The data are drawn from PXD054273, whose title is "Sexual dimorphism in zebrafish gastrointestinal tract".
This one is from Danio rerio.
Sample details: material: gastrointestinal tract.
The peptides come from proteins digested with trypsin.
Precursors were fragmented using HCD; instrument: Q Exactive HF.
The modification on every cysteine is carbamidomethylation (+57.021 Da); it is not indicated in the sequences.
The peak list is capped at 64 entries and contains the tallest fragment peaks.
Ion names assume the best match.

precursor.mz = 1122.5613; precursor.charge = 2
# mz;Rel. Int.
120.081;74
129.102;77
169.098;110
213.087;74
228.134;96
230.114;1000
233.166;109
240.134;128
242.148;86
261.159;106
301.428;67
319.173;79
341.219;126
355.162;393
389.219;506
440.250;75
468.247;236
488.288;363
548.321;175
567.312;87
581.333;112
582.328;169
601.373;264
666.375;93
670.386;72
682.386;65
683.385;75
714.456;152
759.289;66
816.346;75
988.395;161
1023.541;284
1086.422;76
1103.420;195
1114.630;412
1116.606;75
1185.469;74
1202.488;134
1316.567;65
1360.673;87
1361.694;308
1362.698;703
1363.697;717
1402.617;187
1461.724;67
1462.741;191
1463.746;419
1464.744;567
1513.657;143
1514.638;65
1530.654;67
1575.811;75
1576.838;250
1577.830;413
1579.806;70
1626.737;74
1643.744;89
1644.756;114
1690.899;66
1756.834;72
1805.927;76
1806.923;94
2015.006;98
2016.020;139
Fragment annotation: 230.114: y2, 816.346: y7, 988.395: y9, 1103.420: y10, 1202.488: y11, 1402.617: y13, 1530.654: y14, 1643.744: y15, 1756.834: y16, 261.159: b2, 389.219: b3, 488.288: b4, 601.373: b5, 714.456: b6, 2015.006: b18, 213.087: y2-NH3, 1185.469: y11-NH3, 1513.657: y14-NH3, 1626.737: y15-NH3, 233.166: a2, 341.219: int. IQV, 120.081: Imm-F, 1644.756: y15 13C, 2016.020: b18 13C
Ranked matches:
* FIQVLLQSLVDGDKDDNNPN [99%]
Formula: C97H154N26O35
Theoretical neutral mass: 2243.1070 Da
Error: +0.5 ppm
Protein: Glycolipid transfer protein (gltp, A2BG43)
Species: Danio rerio
Neutral mass: 2243.108 Da
Order not shown by the fragments: F1-I2, S8-L9, G12-D13, K14-N18, P19-N20